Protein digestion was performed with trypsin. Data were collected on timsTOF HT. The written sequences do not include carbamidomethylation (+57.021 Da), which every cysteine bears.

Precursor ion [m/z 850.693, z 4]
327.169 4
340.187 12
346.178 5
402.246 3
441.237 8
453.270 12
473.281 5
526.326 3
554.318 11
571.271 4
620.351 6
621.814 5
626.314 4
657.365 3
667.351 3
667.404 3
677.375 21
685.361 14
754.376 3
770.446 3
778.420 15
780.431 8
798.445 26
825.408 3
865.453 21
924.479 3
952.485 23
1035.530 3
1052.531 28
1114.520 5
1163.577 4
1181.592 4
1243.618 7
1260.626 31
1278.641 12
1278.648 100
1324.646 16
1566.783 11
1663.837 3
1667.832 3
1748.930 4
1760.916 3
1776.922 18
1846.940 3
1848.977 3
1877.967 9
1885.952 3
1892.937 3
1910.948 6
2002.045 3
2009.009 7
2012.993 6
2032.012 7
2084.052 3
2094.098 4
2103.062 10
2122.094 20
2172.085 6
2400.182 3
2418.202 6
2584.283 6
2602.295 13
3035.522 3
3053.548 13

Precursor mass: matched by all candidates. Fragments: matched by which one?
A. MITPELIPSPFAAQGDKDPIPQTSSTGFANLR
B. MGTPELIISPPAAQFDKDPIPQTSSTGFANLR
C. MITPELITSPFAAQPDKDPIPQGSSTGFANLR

Chosen: A (MITPELIPSPFAAQGDKDPIPQTSSTGFANLR).

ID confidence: very high, 99%
Peaks accounted for: int(PQT) = 327.169; int(PEL) = 340.187; b(3) = 346.178; y(3) = 402.246; int(ITPE) = 441.237; int(PELI) = 453.270; y(4) = 473.281; y(5) = 620.351; a(6) = 657.365; b(6)-H2O = 667.351; y(6) = 677.375; b(6) = 685.361; a(7) = 770.446; y(7) = 778.420; b(7)-H2O = 780.431; b(7) = 798.445; y(8) = 865.453; y(9) = 952.485; y(10)-H2O = 1035.530; y(30)+++ = 1052.531; y(11)-H2O = 1163.577; y(11) = 1181.592; y(12)-H2O = 1260.626; y(12) = 1278.641; y(17) = 1846.940; y(18)-H2O = 1885.952; b(19) = 2009.009; y(19) = 2032.012; a(20) = 2094.098; y(20) = 2103.062; b(20) = 2122.094; y(23)-H2O = 2400.182; y(23) = 2418.202; y(25)-H2O = 2584.283; y(25) = 2602.295